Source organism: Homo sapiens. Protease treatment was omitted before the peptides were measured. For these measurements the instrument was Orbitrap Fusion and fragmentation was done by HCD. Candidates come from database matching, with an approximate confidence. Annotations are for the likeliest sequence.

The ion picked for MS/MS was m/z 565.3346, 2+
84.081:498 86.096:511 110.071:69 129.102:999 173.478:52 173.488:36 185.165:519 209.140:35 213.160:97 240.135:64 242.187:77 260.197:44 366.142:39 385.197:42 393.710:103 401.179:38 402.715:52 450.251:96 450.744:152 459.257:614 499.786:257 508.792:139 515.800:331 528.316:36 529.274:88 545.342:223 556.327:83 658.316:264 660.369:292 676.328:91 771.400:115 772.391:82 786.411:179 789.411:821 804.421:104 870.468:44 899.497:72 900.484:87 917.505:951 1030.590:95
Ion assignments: y7+ = 917.505; y6+ = 789.411; y7++ = 459.257; a2+ = 185.165; Imm-L/I = 86.096; Imm-K-NH3 = 84.081; y8++ = 515.800; y5+ = 660.369; b8++ = 499.786; y4+ = 545.342; y7-NH3++ = 450.744; y6-H2O+ = 771.400; b2+ = 213.160; y7-H2O++ = 450.251; y8+ = 1030.590; internal KEDR = 529.274; y7-NH3+ = 900.484; parent-H2O++ = 556.327; y6-NH3+ = 772.391; y2-H2O+ = 242.187; y7-H2O+ = 899.497; y2+ = 260.197; b7+ = 870.468; internal EDR = 401.179; y4-NH3+ = 528.316
Sequences that fit:
  VLKEDREKL 0.99
Elemental formula: C49H88N14O16
Precursor mass error: +3.9 ppm
Explained intensity: 73%
Cleavages seen: 7 of 8
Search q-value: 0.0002
Taxon: Homo sapiens
Precursor neutral mass: 1128.655 Da
Order taken from the database: R6-E7